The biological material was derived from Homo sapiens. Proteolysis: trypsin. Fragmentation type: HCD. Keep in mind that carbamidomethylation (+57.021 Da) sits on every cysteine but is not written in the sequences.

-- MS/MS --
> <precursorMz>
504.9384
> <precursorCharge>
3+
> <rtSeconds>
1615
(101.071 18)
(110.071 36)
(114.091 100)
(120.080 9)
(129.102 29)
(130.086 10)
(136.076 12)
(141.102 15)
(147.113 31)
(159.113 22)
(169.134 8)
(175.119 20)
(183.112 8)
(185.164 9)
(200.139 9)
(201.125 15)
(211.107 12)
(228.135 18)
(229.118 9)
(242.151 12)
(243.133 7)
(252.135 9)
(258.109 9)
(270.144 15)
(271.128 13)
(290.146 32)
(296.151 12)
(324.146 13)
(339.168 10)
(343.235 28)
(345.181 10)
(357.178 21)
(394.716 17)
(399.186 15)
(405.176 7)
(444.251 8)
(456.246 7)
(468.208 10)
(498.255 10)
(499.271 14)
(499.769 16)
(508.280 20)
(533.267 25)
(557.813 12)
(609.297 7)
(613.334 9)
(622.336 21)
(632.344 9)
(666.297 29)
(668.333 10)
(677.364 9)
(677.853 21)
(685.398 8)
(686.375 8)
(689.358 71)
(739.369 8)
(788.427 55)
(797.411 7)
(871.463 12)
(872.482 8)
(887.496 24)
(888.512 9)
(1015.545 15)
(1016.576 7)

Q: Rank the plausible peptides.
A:
#1 (ac)-VQEVQVVGVKDDR (0.99)

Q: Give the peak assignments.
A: y1 +R at 175.119; y2 +D at 290.146; y3 +D at 405.176; y4 +K at 533.267; y6 +GV at 689.358; y6(2+) at 345.181; y7 +V at 788.427; y7(2+) at 394.716; y8 +V at 887.496; y8(2+) at 444.251; y9 +Q at 1015.545; y9(2+) at 508.280; y10(2+) +V at 557.813; y11(2+) +E at 622.336; b2 +(ac)-VQ at 270.144; b3 +E at 399.186; b4 +V at 498.255; y9-17(2+) at 499.769; y11-18(2+) at 613.334; y12-18(2+) at 677.364; y12-17(2+) at 677.853; b2-18 at 252.135; a1 at 114.091; a2 at 242.151; internal VQ-28 at 200.139; internal EV-28 at 201.125; internal EV-18 at 211.107; internal VQ at 228.135; internal EV at 229.118; internal QE at 258.109; internal QEV-18 at 339.168; internal QEV at 357.178; internal EVQV at 456.246; Q immonium at 101.071

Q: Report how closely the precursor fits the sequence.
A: Expected m/z 504.9387; deviation -0.7 ppm.